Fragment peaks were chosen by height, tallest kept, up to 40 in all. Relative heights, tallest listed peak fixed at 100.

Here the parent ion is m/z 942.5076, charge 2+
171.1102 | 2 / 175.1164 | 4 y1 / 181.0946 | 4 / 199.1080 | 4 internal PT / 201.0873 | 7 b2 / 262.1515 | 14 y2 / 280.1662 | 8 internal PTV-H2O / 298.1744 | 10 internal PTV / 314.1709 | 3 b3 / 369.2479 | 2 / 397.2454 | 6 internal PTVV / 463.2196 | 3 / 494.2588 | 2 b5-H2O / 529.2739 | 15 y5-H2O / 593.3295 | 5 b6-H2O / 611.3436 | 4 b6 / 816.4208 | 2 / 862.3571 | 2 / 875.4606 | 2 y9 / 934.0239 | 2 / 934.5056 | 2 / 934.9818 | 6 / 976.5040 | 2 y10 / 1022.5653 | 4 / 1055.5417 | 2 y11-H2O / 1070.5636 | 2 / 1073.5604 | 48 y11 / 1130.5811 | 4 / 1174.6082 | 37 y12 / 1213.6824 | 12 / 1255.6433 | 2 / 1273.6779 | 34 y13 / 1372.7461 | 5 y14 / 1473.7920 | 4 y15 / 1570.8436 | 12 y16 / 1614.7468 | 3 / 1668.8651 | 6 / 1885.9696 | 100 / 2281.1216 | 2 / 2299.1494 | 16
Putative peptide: AELPTVVTPTSGALVADSR
Probability: 99%
PTMs: none
Precursor error: +0.3 ppm
Explained intensity: 56%
Bonds covered: 11 of 18
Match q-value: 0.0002
Protein: Thymidylate kinase (tmk1, A0ABY3Z2K3)
Position in protein: 4-22
Protein's organism: Streptomyces rimosus

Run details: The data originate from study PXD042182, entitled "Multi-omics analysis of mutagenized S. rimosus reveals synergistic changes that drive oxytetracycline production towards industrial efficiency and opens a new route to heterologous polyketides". The sample under study is from Streptomyces rimosus subsp. rimosus. Recorded for this sample: material: cells. Proteolytic enzyme: trypsin. The instrument used was Q Exactive HF. These are deconvoluted peaks, so an ion of higher charge, the precursor included, can appear at its 1+ m/z.